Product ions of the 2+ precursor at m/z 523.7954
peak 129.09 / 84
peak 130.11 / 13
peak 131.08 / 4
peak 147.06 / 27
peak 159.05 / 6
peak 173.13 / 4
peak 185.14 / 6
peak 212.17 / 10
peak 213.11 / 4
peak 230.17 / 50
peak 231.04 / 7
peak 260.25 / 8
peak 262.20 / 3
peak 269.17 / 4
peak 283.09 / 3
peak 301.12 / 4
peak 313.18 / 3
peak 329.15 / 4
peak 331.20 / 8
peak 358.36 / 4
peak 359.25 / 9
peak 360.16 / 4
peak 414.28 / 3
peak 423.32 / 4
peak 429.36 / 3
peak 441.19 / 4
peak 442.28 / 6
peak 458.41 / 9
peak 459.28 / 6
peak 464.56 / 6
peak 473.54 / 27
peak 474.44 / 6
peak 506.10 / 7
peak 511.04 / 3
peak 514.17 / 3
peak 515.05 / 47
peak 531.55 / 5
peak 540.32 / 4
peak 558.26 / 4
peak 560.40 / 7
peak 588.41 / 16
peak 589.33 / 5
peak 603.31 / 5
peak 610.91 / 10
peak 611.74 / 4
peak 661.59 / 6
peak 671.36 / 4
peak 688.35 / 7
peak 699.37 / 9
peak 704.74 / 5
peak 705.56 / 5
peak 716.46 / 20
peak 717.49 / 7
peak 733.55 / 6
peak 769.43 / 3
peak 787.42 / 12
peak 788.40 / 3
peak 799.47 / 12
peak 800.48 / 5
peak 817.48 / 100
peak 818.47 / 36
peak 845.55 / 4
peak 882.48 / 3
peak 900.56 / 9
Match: TKTQGGDVIK (prob. 99%)
Mods: none
Calculated monoisotopic mass: 1045.5768 Da
Mass error: -0.5 ppm
Intensity explained: 74%
Bond coverage: 7 of 9
Source protein: ABC transporter related (Ccel_2909, B8I8A3)
Location: 342-351
Organism: Ruminiclostridium cellulolyticum
Precursor neutral mass: 1045.576 Da
Peak assignments: y1-H2O 129.09; y1 147.06; b2-H2O 212.17; b2 230.17; y2 260.25; b3-H2O 313.18; b3 331.20; y3 359.25; b4-H2O 441.19; b4-NH3 442.28; y9^2+ 473.54; p-H2O^2+ 515.05; y6 588.41; y6 isotope 589.33; b7-NH3 671.36; b7 688.35; y7-NH3 699.37; y7 716.46; y7 isotope 717.49; b8-H2O 769.43; b8 787.42; b8 isotope 788.40; y8-H2O 799.47; y8 817.48; y8 isotope 818.47; b9-H2O 882.48; b9 900.56

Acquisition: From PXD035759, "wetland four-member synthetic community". Sample details: organism: Ruminiclostridium cellulolyticum + Desulfovibrio vulgaris + Methanospirillum hungatei + Methanosaeta concilii; strain: H10 + Hildenborough + JF-1 + GP6; material: cells (quad-culture cell pellet); medium: modified VM medium with 10 g/L cellulose. Cleaved with trypsin. MS/MS on LTQ Orbitrap Elite, fragmentation by HCD. MS2 resolution: low (0.5 m/z tolerance).